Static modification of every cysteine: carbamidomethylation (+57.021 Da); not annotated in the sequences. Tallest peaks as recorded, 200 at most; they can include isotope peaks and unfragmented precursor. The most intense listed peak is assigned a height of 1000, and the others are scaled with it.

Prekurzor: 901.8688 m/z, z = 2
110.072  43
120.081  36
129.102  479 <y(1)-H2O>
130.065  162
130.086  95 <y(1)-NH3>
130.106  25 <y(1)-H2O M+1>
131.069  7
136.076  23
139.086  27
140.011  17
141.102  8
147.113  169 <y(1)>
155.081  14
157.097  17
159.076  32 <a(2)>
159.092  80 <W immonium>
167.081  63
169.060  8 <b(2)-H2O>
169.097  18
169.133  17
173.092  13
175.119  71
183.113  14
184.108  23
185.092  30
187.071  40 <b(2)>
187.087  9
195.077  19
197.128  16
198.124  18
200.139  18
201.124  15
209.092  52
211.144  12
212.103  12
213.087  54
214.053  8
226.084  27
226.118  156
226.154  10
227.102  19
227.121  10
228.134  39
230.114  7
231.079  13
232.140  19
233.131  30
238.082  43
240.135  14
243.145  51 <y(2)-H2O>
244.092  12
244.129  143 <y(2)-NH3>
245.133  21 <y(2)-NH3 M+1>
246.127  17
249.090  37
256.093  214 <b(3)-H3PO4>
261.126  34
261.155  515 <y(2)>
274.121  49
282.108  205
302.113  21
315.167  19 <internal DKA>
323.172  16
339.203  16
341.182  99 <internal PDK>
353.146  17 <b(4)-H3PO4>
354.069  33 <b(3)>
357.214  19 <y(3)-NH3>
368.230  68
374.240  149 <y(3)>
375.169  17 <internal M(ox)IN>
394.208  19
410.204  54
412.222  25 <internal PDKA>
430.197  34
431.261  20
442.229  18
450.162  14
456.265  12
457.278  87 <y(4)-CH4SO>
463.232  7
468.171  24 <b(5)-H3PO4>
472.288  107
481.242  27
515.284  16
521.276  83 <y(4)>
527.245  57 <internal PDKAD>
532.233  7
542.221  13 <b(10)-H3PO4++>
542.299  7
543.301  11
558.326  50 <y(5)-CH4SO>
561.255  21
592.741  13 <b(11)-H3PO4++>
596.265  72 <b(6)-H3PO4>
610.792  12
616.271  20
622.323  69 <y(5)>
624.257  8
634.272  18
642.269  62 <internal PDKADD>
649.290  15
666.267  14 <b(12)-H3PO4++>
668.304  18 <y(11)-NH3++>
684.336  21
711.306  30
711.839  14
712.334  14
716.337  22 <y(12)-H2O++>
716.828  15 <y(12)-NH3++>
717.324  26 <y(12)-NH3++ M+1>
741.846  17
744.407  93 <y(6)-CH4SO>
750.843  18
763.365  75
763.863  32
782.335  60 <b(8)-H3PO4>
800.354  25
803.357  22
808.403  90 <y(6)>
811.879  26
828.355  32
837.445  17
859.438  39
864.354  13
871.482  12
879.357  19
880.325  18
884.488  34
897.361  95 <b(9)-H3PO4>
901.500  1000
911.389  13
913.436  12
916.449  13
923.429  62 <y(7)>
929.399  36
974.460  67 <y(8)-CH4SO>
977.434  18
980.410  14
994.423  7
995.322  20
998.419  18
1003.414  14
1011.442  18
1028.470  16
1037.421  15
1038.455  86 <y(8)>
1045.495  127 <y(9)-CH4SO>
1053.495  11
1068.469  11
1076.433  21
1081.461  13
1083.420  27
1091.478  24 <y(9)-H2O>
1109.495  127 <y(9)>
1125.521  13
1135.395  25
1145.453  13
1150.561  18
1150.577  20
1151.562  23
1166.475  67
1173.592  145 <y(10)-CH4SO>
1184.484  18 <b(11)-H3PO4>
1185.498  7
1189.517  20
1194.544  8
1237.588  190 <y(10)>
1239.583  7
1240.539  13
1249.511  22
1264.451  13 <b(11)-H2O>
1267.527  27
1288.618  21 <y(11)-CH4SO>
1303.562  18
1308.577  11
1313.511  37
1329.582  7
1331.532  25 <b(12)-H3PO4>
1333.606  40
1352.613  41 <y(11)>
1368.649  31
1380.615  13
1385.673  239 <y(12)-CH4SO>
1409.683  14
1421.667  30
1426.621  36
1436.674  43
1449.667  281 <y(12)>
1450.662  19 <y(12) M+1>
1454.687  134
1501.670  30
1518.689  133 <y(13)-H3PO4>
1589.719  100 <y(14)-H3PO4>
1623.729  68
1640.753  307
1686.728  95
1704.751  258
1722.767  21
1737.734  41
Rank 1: DAS(ph)PDKADDWTM(ox)INK
Posterior probability: 99%
Other candidates: none
Chemical formula: C72H112N19O31PS
Theoretical neutral mass: 1801.7230 Da
Precursor error: +0.0 ppm
Share of listed intensity explained: 48%
Backbone bonds with an ion: 13 of 14
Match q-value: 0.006
Order not fixed by the main ion series: D1-A2

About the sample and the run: Species listed for the study: Spodoptera frugiperda and Trichoplusia ni. Protease: trypsin. These are deconvoluted peaks, so an ion of higher charge, the precursor included, can appear at its 1+ m/z.